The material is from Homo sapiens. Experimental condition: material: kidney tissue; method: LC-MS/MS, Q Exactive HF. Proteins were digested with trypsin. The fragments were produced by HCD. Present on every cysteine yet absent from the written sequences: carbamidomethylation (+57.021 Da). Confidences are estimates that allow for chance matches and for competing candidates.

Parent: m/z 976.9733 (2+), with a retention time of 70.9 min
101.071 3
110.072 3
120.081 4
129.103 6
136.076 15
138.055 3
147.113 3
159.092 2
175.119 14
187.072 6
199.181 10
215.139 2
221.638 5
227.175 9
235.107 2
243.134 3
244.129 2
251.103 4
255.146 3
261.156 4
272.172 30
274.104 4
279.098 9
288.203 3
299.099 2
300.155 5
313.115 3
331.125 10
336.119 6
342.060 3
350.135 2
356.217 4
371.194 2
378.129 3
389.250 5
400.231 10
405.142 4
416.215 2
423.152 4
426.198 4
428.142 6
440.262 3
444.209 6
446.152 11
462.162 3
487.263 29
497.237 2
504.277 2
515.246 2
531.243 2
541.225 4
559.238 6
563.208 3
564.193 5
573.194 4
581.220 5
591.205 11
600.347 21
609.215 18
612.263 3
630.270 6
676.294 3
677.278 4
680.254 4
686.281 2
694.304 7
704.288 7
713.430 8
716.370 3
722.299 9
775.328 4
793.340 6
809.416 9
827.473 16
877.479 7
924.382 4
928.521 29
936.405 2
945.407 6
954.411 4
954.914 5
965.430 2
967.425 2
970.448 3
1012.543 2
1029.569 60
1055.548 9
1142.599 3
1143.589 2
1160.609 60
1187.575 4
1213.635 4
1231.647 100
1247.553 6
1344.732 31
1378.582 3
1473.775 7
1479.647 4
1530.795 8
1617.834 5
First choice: YDGSGQ[Deamidated]IAMTTNLLSQPR
Posterior probability: 0.99
Elemental formula: C82H133N23O30S
Theoretical neutral mass: 1951.9309 Da
Precursor mass error: +0.6 ppm
Source protein: Low-density lipoprotein receptor-related protein 2 (LRP2, P98164)
Species: Homo sapiens
Annotation: y1 at 175.12 | y2 at 272.17 | y3 at 400.23 | y4 at 487.26 | y5 at 600.35 | y6 at 713.43 | y7 at 827.47 | y8 at 928.52 | y9 at 1029.57 | y10 at 1160.61 | y11 at 1231.65 | y12 at 1344.73 | y13 at 1473.78 | y14 at 1530.80 | y15 at 1617.83 | y15^2 at 809.42 | b2 at 279.10 | b3 at 336.12 | b4 at 423.15 | b6 at 609.22 | b7 at 722.30 | b8 at 793.34 | b9 at 924.38 | y2-NH3 at 255.15 | y9-NH3 at 1012.54 | y10-H2O at 1142.60 | y10-NH3 at 1143.59 | y11-H2O at 1213.64 | b4-H2O at 405.14 | b5-H2O at 462.16 | b6-H2O at 591.21 | b7-H2O at 704.29 | b8-H2O at 775.33 | a2 at 251.10 | a6 at 581.22 | a7 at 694.30 | int GQ[Deamidated] at 187.07 | int LL-CO at 199.18 | int Q[Deamidated]I-CO at 215.14 | int LL at 227.18 | int Q[Deamidated]I at 243.13 | int SGQ[Deamidated] at 274.10 | int GQ[Deamidated]I at 300.16 | int GSGQ[Deamidated] at 331.13 | int GQ[Deamidated]IA at 371.19 | imm Q at 101.07 | imm Y at 136.08